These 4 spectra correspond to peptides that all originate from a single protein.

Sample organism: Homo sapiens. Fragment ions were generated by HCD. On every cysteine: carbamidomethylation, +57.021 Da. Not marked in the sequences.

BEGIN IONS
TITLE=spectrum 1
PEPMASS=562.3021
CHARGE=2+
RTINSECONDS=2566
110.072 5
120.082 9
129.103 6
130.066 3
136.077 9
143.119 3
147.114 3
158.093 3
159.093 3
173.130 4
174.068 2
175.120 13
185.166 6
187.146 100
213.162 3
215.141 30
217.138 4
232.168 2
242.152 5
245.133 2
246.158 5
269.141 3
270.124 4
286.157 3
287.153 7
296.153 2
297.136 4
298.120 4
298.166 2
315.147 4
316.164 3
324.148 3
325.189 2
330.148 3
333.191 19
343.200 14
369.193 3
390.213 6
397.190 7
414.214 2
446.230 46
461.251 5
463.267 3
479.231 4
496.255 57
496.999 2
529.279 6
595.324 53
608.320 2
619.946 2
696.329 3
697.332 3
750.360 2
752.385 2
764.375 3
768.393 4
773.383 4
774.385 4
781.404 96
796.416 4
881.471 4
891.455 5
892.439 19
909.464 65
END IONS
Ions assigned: a2 187.146, y6 781.404, y7 909.464, y4 496.255, y5 595.324, y7-H2O^2 446.230, b2 215.141, y3 333.191, y7-NH3 892.439, b3 343.200, y1 175.120, Imm-Y 136.077, internal QW-CO 287.153, b4 529.279, y2 246.158, y7-H2O 891.455, internal LQ 242.152, internal QW 315.147, y4-NH3 479.231, b6-NH3 774.385, y3-NH3 316.164, Imm-W 159.093, y6-NH3 764.375, y1-NH3 158.093, internal WV 286.157, b3-H2O 325.189, internal QWV 414.214, y5^2 298.166
Proposed peptide: TLQWVYSAR, probability 99%

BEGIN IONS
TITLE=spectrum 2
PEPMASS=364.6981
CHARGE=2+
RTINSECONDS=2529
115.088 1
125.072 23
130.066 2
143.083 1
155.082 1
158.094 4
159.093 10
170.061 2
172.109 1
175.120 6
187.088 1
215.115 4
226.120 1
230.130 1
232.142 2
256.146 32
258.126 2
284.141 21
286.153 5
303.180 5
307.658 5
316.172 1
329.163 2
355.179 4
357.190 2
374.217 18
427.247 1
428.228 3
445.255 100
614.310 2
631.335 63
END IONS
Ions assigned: y5 445.255, y6 631.335, a2 256.146, b2 284.141, y4 374.217, Imm-W 159.093, y1 175.120, y3-NH3 286.153, y3 303.180, y6-NH3^2 307.658, b3 355.179, y2-NH3 215.115, y1-NH3 158.094, y5-NH3 428.228, y6-NH3 614.310, y4-NH3 357.190, internal WA 258.126, internal WAA 329.163, y2 232.142, internal WA-CO 230.130, internal AA-CO 115.088, internal AA 143.083, y6^2 316.172
Proposed peptide: PWAAAGR, probability 99%

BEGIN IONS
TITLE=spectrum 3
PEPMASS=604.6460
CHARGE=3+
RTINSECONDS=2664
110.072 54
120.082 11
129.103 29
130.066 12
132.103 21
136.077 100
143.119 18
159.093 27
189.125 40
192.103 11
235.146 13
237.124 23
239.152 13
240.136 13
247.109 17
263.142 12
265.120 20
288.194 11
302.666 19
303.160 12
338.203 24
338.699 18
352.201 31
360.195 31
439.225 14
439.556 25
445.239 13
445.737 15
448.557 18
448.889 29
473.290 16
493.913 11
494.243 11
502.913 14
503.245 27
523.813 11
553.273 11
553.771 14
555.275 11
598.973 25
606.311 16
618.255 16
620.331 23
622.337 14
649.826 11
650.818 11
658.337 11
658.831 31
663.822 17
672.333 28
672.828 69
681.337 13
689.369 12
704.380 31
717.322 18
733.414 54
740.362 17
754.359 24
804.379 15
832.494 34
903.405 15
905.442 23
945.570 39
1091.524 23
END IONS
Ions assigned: Imm-Y 136.077, b11-NH3^2 672.828, Imm-H 110.072, y2 189.125, b6-H2O^2 352.201, b6-NH3 704.380, b11-H2O^2 672.333, Imm-W 159.093, parent-NH3^3 598.973, b12-NH3^2 754.359, y9 1091.524, y8 905.442, y1 132.103, b5-H2O^2 302.666, b7-NH3^2 445.737, b9-NH3^2 553.771, b5 622.337, b2-NH3 240.136, b2-H2O 239.152, b11^2 681.337, internal YV-CO 235.146, b7-H2O^2 445.239, b5-NH3^2 303.160, internal YV 263.142, y6 689.369, y3 288.194, b2-H2O^2 120.082
Proposed peptide: QKLDHVWTDTHYVGL, probability 99%

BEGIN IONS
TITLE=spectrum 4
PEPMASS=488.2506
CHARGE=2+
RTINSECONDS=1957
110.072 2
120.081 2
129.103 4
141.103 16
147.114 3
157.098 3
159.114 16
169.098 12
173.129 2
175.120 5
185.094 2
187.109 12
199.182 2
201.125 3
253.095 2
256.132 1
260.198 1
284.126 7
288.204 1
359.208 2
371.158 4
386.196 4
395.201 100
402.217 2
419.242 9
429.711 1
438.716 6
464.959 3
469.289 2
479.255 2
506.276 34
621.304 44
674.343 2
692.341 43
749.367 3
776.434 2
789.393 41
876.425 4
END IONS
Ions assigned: y7^2 395.201, y5 621.304, y6 692.341, y7 789.393, y4 506.276, a2 159.114, b2-H2O 169.098, b2 187.109, y3 419.242, internal PAD 284.126, y8^2 438.716, y1 175.120, y7-H2O^2 386.196, y8 876.425, internal SPAD 371.158, internal SP-CO 157.098, y3-NH3 402.217, internal SP 185.094, Imm-F 120.081, y8-H2O^2 429.711, internal SPA 256.132
Proposed peptide: VSPADSPFR, probability 99%

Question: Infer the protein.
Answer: Transferrin receptor protein 2 (TFR2, Q9UP52).

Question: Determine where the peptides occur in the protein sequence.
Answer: PWAAAGR (73-79), QKLDHVWTDTHYVGL (186-200), TLQWVYSAR (670-678), VSPADSPFR (722-730).

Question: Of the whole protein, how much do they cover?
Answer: Of 801 residues, they cover 40 (5%).